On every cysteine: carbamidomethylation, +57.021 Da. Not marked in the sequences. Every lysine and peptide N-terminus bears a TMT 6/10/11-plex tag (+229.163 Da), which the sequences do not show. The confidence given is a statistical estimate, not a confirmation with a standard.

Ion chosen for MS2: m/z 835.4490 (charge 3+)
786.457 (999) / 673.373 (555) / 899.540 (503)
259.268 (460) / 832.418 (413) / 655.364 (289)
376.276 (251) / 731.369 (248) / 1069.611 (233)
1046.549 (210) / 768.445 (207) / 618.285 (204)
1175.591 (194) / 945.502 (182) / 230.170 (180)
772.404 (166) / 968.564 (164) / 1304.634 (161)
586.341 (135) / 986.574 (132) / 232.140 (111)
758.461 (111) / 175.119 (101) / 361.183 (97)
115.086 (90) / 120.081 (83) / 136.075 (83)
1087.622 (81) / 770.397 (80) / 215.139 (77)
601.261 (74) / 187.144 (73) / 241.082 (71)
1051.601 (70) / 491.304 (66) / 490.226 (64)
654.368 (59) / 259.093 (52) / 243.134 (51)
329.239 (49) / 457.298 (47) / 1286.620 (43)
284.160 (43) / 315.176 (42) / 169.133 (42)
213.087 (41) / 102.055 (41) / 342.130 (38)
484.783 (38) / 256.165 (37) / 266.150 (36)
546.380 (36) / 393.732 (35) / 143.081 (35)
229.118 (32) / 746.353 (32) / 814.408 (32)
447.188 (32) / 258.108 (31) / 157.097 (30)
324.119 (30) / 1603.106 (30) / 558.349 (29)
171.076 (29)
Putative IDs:
#1 VQESLISTLEETLTIQEEGR, near certain
Modified residues: only the fixed ones | Precursor mass error: +1.3 ppm | Share of listed intensity explained: 75% | Backbone bonds with an ion: 19 of 19 | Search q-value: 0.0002 | Protein match: Uncharacterized protein YaaN (yaaN, P37535)
Peak annotations: {"immonium E": 102.055, "y1": 175.119, "int TL-CO": 187.144, "int TL": 215.139, "cleaved tag": 230.170, "y2": 232.140, "int EE-H2O": 241.082, "int LE": 243.134, "int QE": 258.108, "int EE": 259.093, "b1": 329.239, "y3": 361.183, "b2": 457.298, "y4": 490.226, "a3": 558.349, "b3": 586.341, "y5-NH3": 601.261, "y5": 618.285, "b4-H2O": 655.364, "b4": 673.373, "y6": 731.369, "a5": 758.461, "b5-H2O": 768.445, "b5": 786.457, "y7-H2O": 814.408, "y7": 832.418, "b6": 899.540, "y8": 945.502, "b7-H2O": 968.564, "b7": 986.574, "y9": 1046.549, "b8-H2O": 1069.611, "b8": 1087.622, "y10": 1175.591, "y11-H2O": 1286.620, "y11": 1304.634}

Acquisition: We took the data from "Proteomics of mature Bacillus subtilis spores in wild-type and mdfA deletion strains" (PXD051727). The sample was sourced from Bacillus subtilis PY79. Recorded for this sample: strain: PY79; material: mature spores; extract: high pH reversed-phase peptide fraction; fraction: 2. Digestion enzyme: trypsin. Mass spectrometer: Orbitrap Fusion.